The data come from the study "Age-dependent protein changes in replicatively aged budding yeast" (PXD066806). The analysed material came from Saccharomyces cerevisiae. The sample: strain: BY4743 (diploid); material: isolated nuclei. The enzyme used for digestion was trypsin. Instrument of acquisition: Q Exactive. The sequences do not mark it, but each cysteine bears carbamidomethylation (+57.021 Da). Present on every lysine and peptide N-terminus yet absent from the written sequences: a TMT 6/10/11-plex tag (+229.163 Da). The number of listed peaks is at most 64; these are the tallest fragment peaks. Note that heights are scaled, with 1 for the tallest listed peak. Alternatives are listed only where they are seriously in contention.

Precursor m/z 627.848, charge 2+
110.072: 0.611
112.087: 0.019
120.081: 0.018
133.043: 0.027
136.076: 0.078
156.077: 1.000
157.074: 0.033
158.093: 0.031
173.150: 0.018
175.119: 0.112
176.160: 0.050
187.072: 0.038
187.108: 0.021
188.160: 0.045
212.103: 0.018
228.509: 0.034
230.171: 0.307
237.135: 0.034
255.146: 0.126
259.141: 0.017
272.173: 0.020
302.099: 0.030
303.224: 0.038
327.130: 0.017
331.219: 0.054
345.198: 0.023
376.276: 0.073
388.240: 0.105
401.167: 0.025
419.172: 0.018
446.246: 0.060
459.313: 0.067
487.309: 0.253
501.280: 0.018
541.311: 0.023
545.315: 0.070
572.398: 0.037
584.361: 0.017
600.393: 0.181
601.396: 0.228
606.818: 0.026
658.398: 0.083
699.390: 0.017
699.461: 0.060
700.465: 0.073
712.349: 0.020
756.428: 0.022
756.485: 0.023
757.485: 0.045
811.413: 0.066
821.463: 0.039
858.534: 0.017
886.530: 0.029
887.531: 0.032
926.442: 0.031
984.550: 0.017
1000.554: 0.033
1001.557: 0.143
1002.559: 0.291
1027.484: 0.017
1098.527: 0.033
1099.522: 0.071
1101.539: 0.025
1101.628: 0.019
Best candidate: TGVIVGEDVH [99%]
Modified residues: only the fixed ones
Theoretical neutral mass: 1253.6819 Da
Matched intensity: 58%
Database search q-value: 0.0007
From protein: Fructose-bisphosphate aldolase (FBA1, P14540)
Residues: 11-20
Observed mass: 1253.681 Da
Residues whose order the peaks leave open: E7-D8
Labelled peaks:
m/z 156.08: y1
m/z 255.15: y2
m/z 331.22: b1
m/z 388.24: b2
m/z 487.31: b3
m/z 600.39: b4
m/z 699.46: b5
m/z 756.49: b6
m/z 1000.55: b8
m/z 237.14: y2-H2O
m/z 303.22: a1
m/z 459.31: a3
m/z 572.40: a4
m/z 187.07: int GE
m/z 302.10: int GED
m/z 401.17: int VGED
m/z 110.07: imm. H
m/z 230.17: cleaved tag